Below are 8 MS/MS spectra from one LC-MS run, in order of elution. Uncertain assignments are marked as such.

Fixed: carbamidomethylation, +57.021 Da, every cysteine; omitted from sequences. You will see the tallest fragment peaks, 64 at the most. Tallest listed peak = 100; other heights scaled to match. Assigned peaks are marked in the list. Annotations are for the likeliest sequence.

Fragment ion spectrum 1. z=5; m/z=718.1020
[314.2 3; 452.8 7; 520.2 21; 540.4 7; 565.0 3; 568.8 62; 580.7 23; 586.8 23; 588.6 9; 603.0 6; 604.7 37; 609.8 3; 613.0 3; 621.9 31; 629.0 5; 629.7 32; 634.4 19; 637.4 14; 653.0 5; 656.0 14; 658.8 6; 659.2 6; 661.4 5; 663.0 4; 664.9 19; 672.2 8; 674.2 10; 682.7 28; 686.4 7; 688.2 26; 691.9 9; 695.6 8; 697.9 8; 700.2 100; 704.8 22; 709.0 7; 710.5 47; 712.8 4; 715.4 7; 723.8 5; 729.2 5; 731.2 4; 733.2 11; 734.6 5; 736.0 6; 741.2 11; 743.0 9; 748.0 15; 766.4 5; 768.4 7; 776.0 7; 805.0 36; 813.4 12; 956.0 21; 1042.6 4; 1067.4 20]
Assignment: none found

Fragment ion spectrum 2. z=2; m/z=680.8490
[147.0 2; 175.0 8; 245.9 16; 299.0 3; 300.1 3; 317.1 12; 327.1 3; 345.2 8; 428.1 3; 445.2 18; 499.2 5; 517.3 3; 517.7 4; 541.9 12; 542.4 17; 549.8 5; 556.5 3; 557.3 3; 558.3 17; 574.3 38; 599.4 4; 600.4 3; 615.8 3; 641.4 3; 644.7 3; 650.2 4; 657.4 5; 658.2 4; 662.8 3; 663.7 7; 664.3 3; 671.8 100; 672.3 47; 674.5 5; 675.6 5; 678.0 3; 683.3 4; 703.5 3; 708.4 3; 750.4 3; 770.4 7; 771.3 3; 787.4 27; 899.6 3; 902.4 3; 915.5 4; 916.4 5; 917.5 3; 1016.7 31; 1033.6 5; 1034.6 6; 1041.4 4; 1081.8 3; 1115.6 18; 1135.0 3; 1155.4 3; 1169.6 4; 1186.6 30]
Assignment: no reliable match

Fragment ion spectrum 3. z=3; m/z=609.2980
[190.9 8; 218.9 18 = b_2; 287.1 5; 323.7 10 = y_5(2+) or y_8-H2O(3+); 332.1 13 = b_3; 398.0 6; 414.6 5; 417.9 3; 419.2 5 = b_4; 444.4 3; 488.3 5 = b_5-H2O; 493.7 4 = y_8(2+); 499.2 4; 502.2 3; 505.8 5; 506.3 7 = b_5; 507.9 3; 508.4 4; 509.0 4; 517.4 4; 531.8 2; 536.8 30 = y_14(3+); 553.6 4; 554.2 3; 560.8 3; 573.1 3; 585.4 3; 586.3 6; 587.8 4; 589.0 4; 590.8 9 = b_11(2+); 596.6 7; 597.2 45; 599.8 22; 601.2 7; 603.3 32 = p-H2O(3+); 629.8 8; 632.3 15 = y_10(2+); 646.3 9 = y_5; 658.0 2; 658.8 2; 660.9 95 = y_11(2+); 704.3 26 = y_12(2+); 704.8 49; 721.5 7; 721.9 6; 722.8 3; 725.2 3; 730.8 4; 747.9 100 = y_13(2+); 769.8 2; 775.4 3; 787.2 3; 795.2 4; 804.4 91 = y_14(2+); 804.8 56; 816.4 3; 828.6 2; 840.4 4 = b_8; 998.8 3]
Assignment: AFISSGYNPDKPMENR
Chance of being right: 99%
Formula: C79H120N22O26S
Order not shown by the fragments: A1-F2, Y7-N8, P9-K11, P12-R16

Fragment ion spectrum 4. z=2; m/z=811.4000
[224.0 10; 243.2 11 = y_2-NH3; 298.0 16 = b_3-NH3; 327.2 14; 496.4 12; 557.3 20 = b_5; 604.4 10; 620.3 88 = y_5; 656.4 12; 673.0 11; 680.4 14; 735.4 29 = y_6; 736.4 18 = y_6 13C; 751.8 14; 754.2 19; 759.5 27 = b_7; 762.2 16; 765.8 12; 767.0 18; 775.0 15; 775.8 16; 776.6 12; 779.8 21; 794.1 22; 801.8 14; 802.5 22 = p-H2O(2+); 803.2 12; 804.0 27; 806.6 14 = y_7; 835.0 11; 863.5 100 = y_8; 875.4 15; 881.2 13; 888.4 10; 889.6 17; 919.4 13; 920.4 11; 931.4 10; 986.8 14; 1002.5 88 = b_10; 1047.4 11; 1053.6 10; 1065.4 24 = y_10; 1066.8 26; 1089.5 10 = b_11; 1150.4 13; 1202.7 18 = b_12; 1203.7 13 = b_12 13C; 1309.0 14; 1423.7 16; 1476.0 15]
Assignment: AKDLEAMGADSICIK
Chance of being right: 99%
Formula: C67H116N18O24S2
Order not shown by the fragments: A1-E5, A6-M7, C13-K15

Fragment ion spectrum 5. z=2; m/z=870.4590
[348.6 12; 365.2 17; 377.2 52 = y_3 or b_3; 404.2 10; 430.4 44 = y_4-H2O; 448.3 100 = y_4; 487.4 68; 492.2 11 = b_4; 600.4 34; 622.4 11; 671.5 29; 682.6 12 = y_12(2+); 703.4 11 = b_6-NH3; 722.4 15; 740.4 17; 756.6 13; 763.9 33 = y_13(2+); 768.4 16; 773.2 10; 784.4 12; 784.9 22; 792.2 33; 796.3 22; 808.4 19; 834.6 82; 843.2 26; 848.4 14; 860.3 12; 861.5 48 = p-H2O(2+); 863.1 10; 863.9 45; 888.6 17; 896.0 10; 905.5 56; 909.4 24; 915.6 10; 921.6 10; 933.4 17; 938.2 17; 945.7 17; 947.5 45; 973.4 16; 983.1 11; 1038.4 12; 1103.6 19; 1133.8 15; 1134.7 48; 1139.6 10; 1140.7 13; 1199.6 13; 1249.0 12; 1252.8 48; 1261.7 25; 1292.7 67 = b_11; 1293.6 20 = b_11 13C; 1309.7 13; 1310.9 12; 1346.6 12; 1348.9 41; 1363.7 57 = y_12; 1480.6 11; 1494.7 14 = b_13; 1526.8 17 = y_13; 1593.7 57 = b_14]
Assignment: NVYDIDSMQLIAMVK
Chance of being right: 99%
Formula: C76H126N18O24S2
Order not shown by the fragments: N1-V2, I5-I11, A12-M13

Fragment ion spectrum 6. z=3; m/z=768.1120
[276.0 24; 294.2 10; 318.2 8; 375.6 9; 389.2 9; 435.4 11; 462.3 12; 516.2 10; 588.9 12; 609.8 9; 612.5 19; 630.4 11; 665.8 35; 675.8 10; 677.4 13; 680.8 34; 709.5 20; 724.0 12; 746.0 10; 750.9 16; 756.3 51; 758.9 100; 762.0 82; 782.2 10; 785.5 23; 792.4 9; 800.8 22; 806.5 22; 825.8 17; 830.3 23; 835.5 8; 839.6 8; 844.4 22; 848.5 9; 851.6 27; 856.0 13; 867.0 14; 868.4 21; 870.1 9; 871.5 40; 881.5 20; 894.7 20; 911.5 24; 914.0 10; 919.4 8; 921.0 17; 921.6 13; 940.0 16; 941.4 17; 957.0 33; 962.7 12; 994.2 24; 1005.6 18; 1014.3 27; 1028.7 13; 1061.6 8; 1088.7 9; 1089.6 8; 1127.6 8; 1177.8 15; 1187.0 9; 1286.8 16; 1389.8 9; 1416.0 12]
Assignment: none found

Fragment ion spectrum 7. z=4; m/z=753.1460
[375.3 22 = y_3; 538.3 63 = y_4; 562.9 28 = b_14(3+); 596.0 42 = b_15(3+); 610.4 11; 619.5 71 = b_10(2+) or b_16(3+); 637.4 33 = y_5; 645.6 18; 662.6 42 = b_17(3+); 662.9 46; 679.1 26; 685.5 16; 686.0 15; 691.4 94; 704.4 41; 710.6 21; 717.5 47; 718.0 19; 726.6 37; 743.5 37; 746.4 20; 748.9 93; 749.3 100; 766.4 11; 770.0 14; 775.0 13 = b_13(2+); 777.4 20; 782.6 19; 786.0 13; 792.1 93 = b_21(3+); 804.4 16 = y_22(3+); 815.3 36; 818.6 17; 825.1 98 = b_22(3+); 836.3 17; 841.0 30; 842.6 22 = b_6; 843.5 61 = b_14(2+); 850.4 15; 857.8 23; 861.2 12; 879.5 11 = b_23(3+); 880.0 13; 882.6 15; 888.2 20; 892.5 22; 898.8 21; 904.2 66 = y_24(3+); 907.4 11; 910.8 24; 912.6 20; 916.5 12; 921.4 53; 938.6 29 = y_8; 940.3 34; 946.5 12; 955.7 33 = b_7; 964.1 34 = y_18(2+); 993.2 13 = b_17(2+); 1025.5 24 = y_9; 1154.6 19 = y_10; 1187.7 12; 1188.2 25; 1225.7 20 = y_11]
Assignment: WLYHEIIKPGVLVHVAESGDEVYTVR
Chance of being right: 99%
Formula: C140H213N35O39
Order not shown by the fragments: W1-L2, Y3-H4, E5-I6, P9-V13, G19-E21, T24-R26

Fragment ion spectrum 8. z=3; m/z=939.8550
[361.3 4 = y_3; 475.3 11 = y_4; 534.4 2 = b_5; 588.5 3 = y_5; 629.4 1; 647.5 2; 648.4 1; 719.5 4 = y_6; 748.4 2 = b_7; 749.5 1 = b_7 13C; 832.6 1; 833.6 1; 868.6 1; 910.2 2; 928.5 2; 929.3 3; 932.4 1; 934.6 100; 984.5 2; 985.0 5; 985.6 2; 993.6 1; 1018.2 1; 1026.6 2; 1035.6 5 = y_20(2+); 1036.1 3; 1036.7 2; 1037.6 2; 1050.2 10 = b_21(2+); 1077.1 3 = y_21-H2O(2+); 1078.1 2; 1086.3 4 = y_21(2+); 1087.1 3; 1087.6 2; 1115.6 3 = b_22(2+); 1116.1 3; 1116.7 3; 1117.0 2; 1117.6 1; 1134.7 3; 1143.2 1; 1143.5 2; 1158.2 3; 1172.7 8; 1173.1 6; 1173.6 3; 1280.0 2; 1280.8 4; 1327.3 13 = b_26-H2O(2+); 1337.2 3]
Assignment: EIAGYITPVPGGVGPMTITMLMLNTLK
Chance of being right: 90%
Formula: C127H213N29O36S3
Order not shown by the fragments: E1-Y5, P8-L21, T25-K27

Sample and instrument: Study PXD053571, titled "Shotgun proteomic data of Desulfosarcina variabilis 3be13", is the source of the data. Species: Desulfosarcina variabilis str. Montpellier. Desulfosarcina variabilis 3be13, a sulfate-reducing bacterium, was grown on different organic substrates and analysed by shotgun proteomics. The design compares protein abundance across substrate adaptation conditions with biological replicates. Experimental condition: strain: 3be13; material: cell pellet. Digested with trypsin. Data acquired on Bruker Daltonics amaZon series. Low-resolution MS/MS; allow 0.5 m/z on fragment masses.